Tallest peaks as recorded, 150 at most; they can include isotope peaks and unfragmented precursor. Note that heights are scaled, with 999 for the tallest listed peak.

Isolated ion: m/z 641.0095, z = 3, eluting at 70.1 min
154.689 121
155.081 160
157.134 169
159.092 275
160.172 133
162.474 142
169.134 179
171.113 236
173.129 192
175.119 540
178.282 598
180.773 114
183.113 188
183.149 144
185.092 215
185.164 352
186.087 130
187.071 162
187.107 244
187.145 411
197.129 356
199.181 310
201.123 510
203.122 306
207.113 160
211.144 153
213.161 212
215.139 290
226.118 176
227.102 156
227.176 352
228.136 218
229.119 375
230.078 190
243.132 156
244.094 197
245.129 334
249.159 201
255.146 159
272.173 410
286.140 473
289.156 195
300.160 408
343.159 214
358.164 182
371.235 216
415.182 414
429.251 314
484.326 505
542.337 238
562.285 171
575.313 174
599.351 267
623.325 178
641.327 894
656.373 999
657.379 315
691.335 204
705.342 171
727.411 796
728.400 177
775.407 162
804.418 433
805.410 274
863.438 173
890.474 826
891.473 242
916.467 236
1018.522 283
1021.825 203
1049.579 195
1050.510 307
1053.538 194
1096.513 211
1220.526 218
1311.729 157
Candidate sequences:
1. VADLYELVQYAGN(+0.98)IVPR - 99%
Calculated monoisotopic mass: 1919.9993 Da; Precursor mass error: +3.8 ppm; Order not fixed by the main ion series: V1-A2, L4-Y5, V8-Q9, I14-V15
Explained peaks: 175.119 (y1+) | 272.173 (y2+) | 484.326 (y4+) | 599.351 (y5+) | 656.373 (y6+) | 727.411 (y7+) | 890.474 (y8+) | 171.113 (b2+) | 286.140 (b3+) | 562.285 (b5+) | 691.335 (b6+) | 804.418 (b7+) | 255.146 (y2-NH3+) | 244.094 (internal-AGN(+0.98)) | 657.379 (y6+ isotope) | 891.473 (y8+ isotope)

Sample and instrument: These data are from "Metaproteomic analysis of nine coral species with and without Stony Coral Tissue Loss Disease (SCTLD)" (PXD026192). Metaproteomic survey of the coral holobiont in nine reef-building coral species sampled as apparently healthy colonies or colonies with Stony Coral Tissue Loss Disease (SCTLD), to find molecular traits of disease progression shared across species. The runs here cover six species. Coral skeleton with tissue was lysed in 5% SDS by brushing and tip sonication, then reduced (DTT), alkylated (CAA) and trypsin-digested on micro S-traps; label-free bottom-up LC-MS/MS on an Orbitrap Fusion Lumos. Sample conditions: organism: Pseudodiploria clivosa; material: coral nubbin (tissue with skeleton). The enzyme used for digestion was trypsin. The experiment used Orbitrap Fusion Lumos as its mass spectrometer.